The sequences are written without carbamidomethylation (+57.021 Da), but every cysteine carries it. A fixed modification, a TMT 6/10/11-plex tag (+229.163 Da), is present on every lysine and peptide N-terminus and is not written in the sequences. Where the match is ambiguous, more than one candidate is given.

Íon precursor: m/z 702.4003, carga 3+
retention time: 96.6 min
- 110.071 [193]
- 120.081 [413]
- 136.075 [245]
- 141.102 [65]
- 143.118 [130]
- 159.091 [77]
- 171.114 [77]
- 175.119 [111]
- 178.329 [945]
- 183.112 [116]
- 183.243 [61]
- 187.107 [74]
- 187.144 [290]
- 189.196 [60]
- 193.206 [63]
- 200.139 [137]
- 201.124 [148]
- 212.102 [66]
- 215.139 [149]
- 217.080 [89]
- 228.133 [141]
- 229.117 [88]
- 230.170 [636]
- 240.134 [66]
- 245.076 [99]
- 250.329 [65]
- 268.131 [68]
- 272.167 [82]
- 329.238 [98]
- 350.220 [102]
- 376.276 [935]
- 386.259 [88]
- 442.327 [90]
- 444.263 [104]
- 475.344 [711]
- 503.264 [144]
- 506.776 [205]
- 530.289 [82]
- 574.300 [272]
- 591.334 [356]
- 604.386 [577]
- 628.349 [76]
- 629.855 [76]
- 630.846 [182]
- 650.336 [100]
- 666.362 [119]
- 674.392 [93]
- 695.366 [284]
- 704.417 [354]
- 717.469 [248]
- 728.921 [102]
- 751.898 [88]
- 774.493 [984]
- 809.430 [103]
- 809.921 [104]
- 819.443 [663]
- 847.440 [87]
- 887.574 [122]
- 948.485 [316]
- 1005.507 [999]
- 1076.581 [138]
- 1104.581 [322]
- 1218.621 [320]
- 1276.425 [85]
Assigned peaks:
m/z 376.28: y1 +K
m/z 475.34: y2 +V
m/z 604.39: y3 +E
m/z 717.47: y4 +L
m/z 774.49: y5 +G
m/z 887.57: y6 +I
m/z 329.24: b1 +V
m/z 444.26: b2 +D
m/z 591.33: b3 +F
m/z 704.42: b4 +I
m/z 819.44: b5 +D
m/z 948.49: b6 +E
m/z 1005.51: b7 +G
m/z 1104.58: b8 +V
m/z 1218.62: b9 +N
m/z 1076.58: a8
m/z 143.12: int(IG-CO)
m/z 171.11: int(IG)
m/z 200.14: int(NI-CO)
m/z 201.12: int(ID-CO)
m/z 217.08: int(DE-CO)
m/z 228.13: int(NI)
m/z 229.12: int(ID)
m/z 245.08: int(DE)
m/z 120.08: F immonium
m/z 230.17: cleaved tag
Candidate sequences:
- VDFIDEGVNIGLEVK (0.99)
Modified residues: only the fixed ones
Theoretical neutral mass: 2104.1822 Da
Mass error: -1.5 ppm
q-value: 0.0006
Peptide ends: one end was not made by the enzyme

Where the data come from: The sample originates from Homo sapiens. Experimental condition: material: cultured cells. Digest: trypsin. The mass spectrometer used was Orbitrap Fusion Lumos, with HCD as the fragmentation method.